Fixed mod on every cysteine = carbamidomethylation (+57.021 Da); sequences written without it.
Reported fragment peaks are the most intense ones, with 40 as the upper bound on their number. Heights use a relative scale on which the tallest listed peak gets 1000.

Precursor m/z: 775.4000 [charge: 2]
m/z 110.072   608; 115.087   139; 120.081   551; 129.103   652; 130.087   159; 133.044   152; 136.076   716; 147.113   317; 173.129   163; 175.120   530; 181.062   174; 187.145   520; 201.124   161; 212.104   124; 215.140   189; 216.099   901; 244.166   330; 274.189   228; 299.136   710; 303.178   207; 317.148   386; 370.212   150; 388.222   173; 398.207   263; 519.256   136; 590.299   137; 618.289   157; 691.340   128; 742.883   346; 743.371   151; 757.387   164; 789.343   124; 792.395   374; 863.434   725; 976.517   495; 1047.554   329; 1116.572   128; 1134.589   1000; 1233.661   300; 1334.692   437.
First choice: SQTVSAIATTAMGSPK, probability 99%
Mods: none; Chemical formula: C64H112N18O24S; Organism: Homo sapiens; Precursor neutral mass: 1548.785 Da; Stretches of unproven order: S1-Q2, G13-S14
Fragment ions: 147.113 [y1+ +K], 244.166 [y2+ +P], 388.222 [y4+ +GS], 519.256 [y5+ +M], 590.299 [y6+ +A], 691.340 [y7+ +T], 792.395 [y8+ +T], 863.434 [y9+ +A], 976.517 [y10+ +I], 1047.554 [y11+ +A], 1134.589 [y12+ +S], 1233.661 [y13+ +V], 1334.692 [y14+ +T], 216.099 [b2+ +SQ], 317.148 [b3+ +T], 129.103 [y1-H2O+], 130.087 [y1-NH3+], 370.212 [y4-H2O+], 1116.572 [y12-H2O+], 299.136 [b3-H2O+], 398.207 [b4-H2O+], 173.129 [int(TV-CO)], 201.124 [int(TV)]

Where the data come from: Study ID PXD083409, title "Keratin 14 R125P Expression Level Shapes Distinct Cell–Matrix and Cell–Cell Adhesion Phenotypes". Taxonomy: Homo sapiens. Peptides were produced with trypsin as the protease. Which instrument? Q Exactive HF.